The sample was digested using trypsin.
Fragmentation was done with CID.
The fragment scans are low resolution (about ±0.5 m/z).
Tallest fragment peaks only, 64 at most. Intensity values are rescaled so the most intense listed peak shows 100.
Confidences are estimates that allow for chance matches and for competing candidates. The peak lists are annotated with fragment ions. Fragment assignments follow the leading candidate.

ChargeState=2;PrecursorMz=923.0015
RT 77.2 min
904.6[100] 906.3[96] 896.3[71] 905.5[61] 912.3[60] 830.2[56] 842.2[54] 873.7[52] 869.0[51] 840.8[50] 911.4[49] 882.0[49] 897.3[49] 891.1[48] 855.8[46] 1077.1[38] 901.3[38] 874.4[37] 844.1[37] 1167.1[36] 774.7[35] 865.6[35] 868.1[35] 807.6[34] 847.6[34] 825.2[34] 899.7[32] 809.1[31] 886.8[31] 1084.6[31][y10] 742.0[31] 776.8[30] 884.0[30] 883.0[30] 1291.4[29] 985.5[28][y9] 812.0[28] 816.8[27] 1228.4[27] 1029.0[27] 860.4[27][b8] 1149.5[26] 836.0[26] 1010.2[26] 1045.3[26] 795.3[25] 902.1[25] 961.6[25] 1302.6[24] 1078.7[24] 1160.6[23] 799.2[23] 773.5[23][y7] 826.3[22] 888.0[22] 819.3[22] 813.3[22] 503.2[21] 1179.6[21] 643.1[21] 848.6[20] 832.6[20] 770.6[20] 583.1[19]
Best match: TQQTSSQVIVDLLDVAK [0.60]
Observed mass: 1843.988 Da